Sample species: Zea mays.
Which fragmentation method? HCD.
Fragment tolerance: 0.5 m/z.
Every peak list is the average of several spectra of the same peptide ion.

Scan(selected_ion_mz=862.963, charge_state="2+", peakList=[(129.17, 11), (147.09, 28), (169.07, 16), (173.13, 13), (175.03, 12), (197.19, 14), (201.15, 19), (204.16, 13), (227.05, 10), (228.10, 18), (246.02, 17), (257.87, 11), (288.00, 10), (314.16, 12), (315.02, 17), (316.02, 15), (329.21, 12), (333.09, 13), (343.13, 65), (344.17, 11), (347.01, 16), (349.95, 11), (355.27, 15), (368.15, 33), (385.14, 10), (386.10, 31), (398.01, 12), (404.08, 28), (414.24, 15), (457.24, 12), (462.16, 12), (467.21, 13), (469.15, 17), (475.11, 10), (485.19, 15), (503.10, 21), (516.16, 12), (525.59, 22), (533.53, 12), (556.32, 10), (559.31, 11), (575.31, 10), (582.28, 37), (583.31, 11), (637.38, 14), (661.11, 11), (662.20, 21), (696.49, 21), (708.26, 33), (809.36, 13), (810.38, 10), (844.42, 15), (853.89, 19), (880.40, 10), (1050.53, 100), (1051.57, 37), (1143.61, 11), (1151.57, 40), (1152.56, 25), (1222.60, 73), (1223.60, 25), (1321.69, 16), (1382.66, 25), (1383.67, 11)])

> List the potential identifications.
- SSASAVATPEKNPAAPVK, firm

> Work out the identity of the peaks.
1050.53 y10; 1222.60 y12; 343.13 y3; 1151.57 y11; 582.28 y6; 1051.57 y10 M+1; 386.10 b5-18; 147.09 y1 or a2; 404.08 b5; 1223.60 y12 M+1; 1382.66 b15; 1152.56 y11 M+1; 503.10 b6; 853.89 p-18^2; 228.10 y2-18 or b3-18; 315.02 b4-18; 246.02 b3 or y2; 1321.69 y13; 485.19 y5 or b6-18; 414.24 y4; 333.09 b4; 467.21 y5-18; 175.03 b2; 1383.67 b15 M+1; 583.31 y6 M+1; 1143.61 b12; 475.11 a6

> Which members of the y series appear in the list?
y3, y4, y6, y10, y11, y12 and y13.

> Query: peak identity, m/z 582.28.
m/z: 582.28 | Ion: y6 | Description: the last 6 residues (PAAPVK), charge 1+